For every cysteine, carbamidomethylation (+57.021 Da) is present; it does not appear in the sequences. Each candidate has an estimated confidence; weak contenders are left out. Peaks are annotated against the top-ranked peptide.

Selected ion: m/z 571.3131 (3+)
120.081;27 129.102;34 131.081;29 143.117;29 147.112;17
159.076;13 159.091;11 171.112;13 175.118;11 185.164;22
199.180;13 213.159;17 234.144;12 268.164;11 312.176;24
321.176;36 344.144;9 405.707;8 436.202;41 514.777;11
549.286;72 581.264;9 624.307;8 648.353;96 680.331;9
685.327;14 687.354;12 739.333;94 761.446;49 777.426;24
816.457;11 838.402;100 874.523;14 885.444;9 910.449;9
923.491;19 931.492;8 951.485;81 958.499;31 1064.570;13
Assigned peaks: b8 at 838.402 | y6 at 648.353 | b7 at 739.333 | b9 at 951.485 | y5 at 549.286 | y4 at 436.202 | y3 at 321.176 | y1-H2O at 129.102 | a2 at 131.081 | y14++ at 777.426 | int. VL-CO at 185.164 | a9 at 923.491 | y1 at 147.112 | int. VL at 213.159 | y8 at 874.523 | b2 at 159.076 | b10 at 1064.570 | y2 at 234.144 | int. PRPDDV at 680.331 | int. PRPDD at 581.264 | b6 at 624.307
Best candidate: SAPRPDDVLIVIDSSK - 99%
Mods: none
Chemical formula: C74H126N20O26
Calculated mass: 1710.9152 Da
Precursor mass error: +1.3 ppm
Share of listed intensity explained: 71%
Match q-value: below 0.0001
Order not fixed by the main ion series: S1-A2, P3-D6

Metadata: The sample derives from Actinia fragacea. Experimental condition: material: nematocysts; extract: SDT buffer protein extract, trypsin digest. Proteins were subjected to digestion with trypsin. Mass spectrometer used: Q Exactive HF.